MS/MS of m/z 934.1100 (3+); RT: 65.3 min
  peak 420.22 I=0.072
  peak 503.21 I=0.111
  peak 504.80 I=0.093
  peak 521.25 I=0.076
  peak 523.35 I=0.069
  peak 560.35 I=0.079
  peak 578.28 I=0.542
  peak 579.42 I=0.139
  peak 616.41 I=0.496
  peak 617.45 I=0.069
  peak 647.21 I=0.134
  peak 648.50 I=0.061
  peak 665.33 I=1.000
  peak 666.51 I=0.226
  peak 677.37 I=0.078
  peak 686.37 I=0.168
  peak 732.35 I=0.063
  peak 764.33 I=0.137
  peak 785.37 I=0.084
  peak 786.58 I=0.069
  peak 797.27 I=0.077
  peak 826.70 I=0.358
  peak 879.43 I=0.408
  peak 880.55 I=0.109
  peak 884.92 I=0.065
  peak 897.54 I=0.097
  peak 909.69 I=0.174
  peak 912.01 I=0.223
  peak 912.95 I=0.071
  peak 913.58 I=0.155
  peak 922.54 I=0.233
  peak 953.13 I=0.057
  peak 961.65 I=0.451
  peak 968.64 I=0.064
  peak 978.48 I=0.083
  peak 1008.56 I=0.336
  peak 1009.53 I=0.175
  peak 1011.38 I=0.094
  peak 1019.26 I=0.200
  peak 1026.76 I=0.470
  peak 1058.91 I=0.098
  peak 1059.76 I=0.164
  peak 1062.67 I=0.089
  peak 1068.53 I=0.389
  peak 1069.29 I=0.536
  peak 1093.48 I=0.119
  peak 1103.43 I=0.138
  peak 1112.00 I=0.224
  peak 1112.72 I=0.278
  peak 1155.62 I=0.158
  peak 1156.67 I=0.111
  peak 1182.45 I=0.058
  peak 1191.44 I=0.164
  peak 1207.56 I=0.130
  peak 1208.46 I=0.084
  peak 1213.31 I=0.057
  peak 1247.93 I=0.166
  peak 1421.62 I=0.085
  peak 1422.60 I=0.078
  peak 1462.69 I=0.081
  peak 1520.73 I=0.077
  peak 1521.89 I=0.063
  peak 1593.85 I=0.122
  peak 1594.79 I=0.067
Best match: (tmt)-ASDLPLSIEC(cam)FMNDVDVSGTMNR, probability 0.99
Elemental formula: C114[13C]4H191N30[15N]O41S3 | Calculated monoisotopic mass: 2799.3080 Da | Precursor error: +0.0 ppm | Bond coverage: 16 of 22 | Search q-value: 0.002 | Protein: Heat shock 70 kDa protein 4 (HSPA4, P34932) | Residues: 281-303 | Organism: Homo sapiens | Precursor neutral mass: 2799.308 Da | Peptide ends: one end was not made by the enzyme
Identified fragments:
- 420.22: y3
- 503.21: b3
- 521.25: y4
- 560.35: y5-18
- 578.28: y5
- 579.42: y5 13C
- 616.41: b4
- 617.45: b4 13C
- 665.33: y6
- 666.51: y6 13C
- 764.33: y7
- 826.70: b6
- 879.43: y8
- 880.55: y8 13C
- 912.01: b14^2
- 913.58: b7
- 961.65: b15^2
- 978.48: y9
- 1008.56: b8-18
- 1009.53: b8-18 13C
- 1019.26: b16^2
- 1026.76: b8
- 1059.76: b17-18^2
- 1068.53: b17^2
- 1093.48: y10
- 1112.00: b18^2
- 1155.62: b9
- 1156.67: b9 13C
- 1191.44: b20^2
- 1207.56: y11
- 1208.46: y11 13C
- 1462.69: b11
- 1593.85: b12
- 1594.79: b12 13C

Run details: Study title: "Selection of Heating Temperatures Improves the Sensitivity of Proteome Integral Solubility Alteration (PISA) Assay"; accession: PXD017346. The sample material stems from Homo sapiens. Conditions of this sample: material: cell line lysate. The digestion used trypsin. Fragmentation by CID; spectra measured on Orbitrap Fusion. Fragment m/z values are accurate only to about 0.5.